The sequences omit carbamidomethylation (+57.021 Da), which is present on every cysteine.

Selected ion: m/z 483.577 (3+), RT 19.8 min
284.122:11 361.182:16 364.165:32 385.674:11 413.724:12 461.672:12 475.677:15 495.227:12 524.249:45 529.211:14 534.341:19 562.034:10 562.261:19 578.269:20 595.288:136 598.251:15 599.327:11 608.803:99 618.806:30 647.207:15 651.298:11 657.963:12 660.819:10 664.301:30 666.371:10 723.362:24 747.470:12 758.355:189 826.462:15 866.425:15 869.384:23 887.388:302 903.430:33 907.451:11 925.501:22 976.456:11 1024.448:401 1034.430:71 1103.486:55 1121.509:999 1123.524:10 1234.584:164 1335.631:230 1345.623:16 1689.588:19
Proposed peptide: LTLPHEYAYGER
Estimated confidence: very high
Modifications: none
Theoretical neutral mass: 1447.7096 Da
Matched intensity: 79%
Cleavages seen: 9 of 11
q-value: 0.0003
Organism: Phytophthora nicotianae
Precursor neutral mass: 1447.709 Da
Explained peaks: 361.182: y3 +GER, 524.249: y4 +Y, 595.288: y5 +A, 758.355: y6 +Y, 887.388: y7 +E, 1024.448: y8 +H, 1121.509: y9 +P, 1234.584: y10 +L, 1335.631: y11 +T, 869.384: y7-H2O, 1103.486: y9-H2O

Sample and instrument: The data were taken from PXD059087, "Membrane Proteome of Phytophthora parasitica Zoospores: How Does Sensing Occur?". Taxonomy: Phytophthora nicotianae. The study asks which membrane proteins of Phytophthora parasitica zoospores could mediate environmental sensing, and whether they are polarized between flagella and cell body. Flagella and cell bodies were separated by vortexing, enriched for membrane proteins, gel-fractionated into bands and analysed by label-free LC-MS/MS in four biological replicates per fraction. Enzymatic digestion was performed using trypsin. Run on timsTOF Pro.